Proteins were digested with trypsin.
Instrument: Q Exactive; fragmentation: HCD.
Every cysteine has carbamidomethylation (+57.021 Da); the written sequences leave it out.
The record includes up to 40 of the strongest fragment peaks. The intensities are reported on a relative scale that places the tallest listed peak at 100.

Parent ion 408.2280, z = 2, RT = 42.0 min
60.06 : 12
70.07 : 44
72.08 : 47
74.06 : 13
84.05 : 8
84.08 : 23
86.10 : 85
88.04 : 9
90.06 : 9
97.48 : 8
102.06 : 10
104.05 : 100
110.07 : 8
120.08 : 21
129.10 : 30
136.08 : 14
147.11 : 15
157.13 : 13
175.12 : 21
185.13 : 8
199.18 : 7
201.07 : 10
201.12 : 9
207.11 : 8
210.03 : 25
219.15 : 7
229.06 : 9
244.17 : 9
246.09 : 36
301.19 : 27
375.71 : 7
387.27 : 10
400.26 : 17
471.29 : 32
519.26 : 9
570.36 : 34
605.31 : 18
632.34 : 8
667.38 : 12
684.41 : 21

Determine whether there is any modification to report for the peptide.
No, nothing to report.

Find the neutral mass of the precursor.
814.441 Da, where the mass equals 2 times (m/z − 1.00728).

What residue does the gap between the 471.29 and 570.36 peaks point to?
That is a gap of 99.07, so it matches valine (V) (residue mass 99.07).

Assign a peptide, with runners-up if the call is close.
{"MNVAVGPK": "very strong"}

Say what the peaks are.
70.07,imm. P
72.08,imm. V
84.08,imm. K-NH3
104.05,imm. M
129.10,y1-H2O+
147.11,y1+
229.06,b2-NH3+
244.17,y2+
246.09,b2+
301.19,y3+
400.26,y4+
471.29,y5+
570.36,y6+
667.38,y7-NH3+
684.41,y7+